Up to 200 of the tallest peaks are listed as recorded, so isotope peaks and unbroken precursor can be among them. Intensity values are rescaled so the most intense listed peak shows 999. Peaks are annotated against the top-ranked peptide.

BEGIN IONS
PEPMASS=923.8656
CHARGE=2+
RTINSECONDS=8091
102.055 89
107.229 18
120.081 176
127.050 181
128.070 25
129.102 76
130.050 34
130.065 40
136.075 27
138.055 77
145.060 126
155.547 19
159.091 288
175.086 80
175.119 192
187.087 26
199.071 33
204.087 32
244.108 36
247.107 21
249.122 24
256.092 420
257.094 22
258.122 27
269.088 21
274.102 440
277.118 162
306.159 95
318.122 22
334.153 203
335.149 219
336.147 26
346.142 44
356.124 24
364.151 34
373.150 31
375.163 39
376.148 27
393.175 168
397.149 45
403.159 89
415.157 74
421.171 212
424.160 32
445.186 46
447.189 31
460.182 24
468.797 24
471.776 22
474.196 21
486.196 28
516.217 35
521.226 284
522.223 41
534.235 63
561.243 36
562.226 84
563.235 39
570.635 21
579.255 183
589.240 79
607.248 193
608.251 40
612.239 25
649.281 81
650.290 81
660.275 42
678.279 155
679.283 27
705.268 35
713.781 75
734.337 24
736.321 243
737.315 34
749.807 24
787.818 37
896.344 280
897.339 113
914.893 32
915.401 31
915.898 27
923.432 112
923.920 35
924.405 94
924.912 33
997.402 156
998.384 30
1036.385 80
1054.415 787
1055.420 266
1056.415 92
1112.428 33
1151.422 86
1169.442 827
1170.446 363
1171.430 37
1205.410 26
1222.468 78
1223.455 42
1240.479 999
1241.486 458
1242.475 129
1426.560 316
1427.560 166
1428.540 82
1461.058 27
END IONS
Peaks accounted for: 175.119: y1 +R; 335.149: y2 +C[Carbamidomethyl]; 521.226: y3 +W; 649.281: y4 +Q; 736.321: y5 +S; 896.344: y6 +C[Carbamidomethyl]; 997.402: y7 +T; 1054.415: y8 +G; 1169.442: y9 +D; 1240.479: y10 +A; 1426.560: y11 +W; 713.781: y11(2+); 145.060: b2 +GS; 274.102: b3 +E; 421.171: b4 +F; 607.248: b5 +W; 678.279: b6 +A; 318.122: y2-NH3; 1151.422: y9-H2O; 1222.468: y10-H2O; 1223.455: y10-NH3; 705.268: y11-NH3(2+); 127.050: b2-H2O; 256.092: b3-H2O; 403.159: b4-H2O; 589.240: b5-H2O; 660.275: b6-H2O; 393.175: a4; 579.255: a5; 650.290: a6; 249.122: EF-CO internal; 258.122: WA internal; 277.118: EF internal; 306.159: FW-CO internal; 334.153: FW internal; 364.151: SEF internal; 373.150: WAD internal; 534.235: EFWA internal; 102.055: immonium E; 120.081: immonium F; 159.091: immonium W; 257.094: b3-H2O isotope; 608.251: b5 isotope; 679.283: b6 isotope; 1055.420: y8 isotope; 1056.415: y8 2nd isotope; 1170.446: y9 isotope; 1241.486: y10 isotope; 1427.560: y11 isotope
ID: GSEFWADGTC[Carbamidomethyl]SQWC[Carbamidomethyl]R
Certainty: secure
Alternative assignments: nothing close
Modified residues: carbamidomethylation on C10 and carbamidomethylation on C14 | Formula: C78H107N23O26S2 | Calculated mass: 1845.7199 Da | Mass error: -1.8 ppm | Cleavages seen: 13 of 14 | Taxon: Homo sapiens | Measured neutral mass: 1845.717 Da

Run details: The sample under study is from Homo sapiens. The peptide ions were fragmented by HCD.